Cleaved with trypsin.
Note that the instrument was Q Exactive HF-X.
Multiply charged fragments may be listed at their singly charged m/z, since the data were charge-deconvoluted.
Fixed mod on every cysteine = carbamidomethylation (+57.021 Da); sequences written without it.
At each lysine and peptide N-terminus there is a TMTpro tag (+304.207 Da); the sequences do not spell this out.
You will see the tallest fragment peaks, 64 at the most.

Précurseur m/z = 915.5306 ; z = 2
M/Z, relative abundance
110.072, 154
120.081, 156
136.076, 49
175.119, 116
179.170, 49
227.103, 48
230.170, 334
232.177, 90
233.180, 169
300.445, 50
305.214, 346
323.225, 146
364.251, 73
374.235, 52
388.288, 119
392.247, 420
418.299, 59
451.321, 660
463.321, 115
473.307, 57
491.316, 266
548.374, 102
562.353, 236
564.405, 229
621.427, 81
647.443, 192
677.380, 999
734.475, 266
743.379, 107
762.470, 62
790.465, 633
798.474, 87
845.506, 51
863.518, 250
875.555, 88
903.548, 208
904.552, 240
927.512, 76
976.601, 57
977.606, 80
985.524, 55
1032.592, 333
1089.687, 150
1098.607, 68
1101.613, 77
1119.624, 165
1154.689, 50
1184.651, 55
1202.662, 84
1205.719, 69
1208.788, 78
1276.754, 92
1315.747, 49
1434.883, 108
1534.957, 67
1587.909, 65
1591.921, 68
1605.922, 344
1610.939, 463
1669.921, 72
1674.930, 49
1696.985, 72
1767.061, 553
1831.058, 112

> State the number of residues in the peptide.
It contains 11 residues.

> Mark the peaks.
451.32 [y1 +K] | 564.41 [y2 +L] | 798.47 [y4 +SM(ox)] | 927.51 [y5 +E] | 392.25 [b1 +S] | 491.32 [b2 +V] | 562.35 [b3 +A] | 677.38 [b4 +D] | 790.47 [b5 +L] | 903.55 [b6 +I] | 1032.59 [b7 +E] | 1119.62 [b8 +S] | 647.44 [y3-CH4SO] | 734.48 [y4-CH4SO] | 863.52 [y5-CH4SO] | 976.60 [y6-CH4SO] | 1089.69 [y7-CH4SO] | 473.31 [b2-H2O] | 1101.61 [b8-H2O] | 1202.66 [b9-CH4SO] | 1315.75 [b10-CH4SO] | 364.25 [a1] | 463.32 [a2] | 762.47 [a5] | 875.56 [a6] | 305.21 [intact tag]

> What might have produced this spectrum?
SVADLIESM(ox)LK
Conf.: confident, 99%
Lower-ranked matches: nothing close

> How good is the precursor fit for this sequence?
Using the theoretical m/z of 915.5305, one obtains an error of +0.1 ppm.

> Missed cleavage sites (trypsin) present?
It has none.

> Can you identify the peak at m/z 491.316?
m/z 491.316 is labelled b2, which refers to the first 2 residues (SV), charge 1+.